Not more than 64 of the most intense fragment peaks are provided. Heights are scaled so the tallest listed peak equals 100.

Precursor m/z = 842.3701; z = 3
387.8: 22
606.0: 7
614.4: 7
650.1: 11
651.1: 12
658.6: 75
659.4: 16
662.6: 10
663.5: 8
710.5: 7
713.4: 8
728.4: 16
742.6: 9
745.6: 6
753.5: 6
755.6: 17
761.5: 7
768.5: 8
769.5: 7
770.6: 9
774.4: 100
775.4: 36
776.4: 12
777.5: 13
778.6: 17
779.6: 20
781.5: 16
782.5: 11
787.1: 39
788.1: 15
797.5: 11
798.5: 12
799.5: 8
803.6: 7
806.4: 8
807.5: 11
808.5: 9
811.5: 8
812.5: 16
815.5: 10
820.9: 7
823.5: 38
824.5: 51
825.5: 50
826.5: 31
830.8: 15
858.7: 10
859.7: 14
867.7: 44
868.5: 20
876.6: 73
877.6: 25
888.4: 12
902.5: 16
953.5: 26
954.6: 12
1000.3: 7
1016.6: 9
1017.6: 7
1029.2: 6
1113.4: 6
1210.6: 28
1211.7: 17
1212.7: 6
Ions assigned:
774.4 y7
387.8 y7^2
902.5 y9
1016.6 y10
658.6 y13^2
787.1 y16^2
1029.2 y21^2
1113.4 y23^2
742.6 y23^3
761.5 y24^3
823.5 y26^3
824.5 b10
953.5 b11
1210.6 b14
606.0 b14^2
662.6 b15^2
755.6 b17^2
812.5 b18^2
876.6 b20^2
806.4 b10-18
803.6 b18-18^2
867.7 b20-18^2
775.4 y7+i
954.6 b11+i
1017.6 y10+i
1211.7 b14+i
Sequences that fit: {"GDAGPAGP[+15.9949]KGEP[+15.9949]GSP[+15.9949]GENGAP[+15.9949]GQM[+15.9949]GPR": "speculative, 20%", "GDAGPAGP[+15.9949]KGEP[+15.9949]GSP[+15.9949]GENGAP[+15.9949]GQMGP[+15.9949]R": "speculative, 10%"}
Neutral mass: 2524.088 Da

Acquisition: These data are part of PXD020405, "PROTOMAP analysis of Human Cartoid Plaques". The biological source of the sample is Homo sapiens. Sample conditions: material: carotid atherosclerotic plaque tissue; clinical group: carotid atherosclerosis; method: SDS-PAGE in-gel tryptic digest, label-free LC-MS/MS; fraction: gel band 3. Peptides were produced with trypsin as the protease. The experiment used CID for fragmentation. Fragment m/z values are accurate only to about 0.5.